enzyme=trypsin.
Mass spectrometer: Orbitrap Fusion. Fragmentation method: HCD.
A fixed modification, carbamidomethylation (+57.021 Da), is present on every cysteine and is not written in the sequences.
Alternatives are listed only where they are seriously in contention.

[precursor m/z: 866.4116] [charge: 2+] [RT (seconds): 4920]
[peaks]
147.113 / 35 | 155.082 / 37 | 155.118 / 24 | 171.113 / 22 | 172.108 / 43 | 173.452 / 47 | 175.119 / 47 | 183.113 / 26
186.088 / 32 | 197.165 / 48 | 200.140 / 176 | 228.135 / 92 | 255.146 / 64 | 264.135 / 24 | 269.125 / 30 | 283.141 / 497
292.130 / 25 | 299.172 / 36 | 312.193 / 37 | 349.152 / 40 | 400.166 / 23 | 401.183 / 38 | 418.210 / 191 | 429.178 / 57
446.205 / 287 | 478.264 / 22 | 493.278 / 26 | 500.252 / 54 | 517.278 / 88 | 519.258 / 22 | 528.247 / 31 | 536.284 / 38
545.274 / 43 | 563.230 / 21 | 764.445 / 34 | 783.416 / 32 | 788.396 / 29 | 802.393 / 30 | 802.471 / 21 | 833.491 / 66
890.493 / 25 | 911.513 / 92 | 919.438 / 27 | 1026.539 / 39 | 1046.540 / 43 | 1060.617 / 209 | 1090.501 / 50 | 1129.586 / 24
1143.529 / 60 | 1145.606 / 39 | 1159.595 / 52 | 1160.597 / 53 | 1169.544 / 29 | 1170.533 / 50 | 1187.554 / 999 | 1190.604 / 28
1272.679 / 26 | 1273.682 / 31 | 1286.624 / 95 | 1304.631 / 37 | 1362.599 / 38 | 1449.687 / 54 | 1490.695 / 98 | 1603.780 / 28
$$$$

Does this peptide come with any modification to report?
Negative.

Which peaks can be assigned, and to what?
155.082 = b(2), 175.119 = y(1), 186.088 = internal GQ, 255.146 = a(3), 264.135 = internal QY-CO, 269.125 = internal PGN, 283.141 = b(3), 292.130 = internal QY, 349.152 = internal GQY, 400.166 = internal PGNM, 418.210 = a(4), 429.178 = b(4)-NH3, 446.205 = b(4), 478.264 = y(4), 517.278 = a(5), 528.247 = b(5)-NH3, 545.274 = b(5), 563.230 = internal PGNMY, 788.396 = y(6), 919.438 = y(7), 1090.501 = y(9), 1169.544 = y(10)-H2O, 1170.533 = y(10)-NH3, 1187.554 = y(10), 1286.624 = y(11), 1449.687 = y(12)

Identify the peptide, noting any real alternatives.
PGQYVPGNMYFTTTR (0.99)

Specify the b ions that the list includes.
b2, b3, b4 and b5.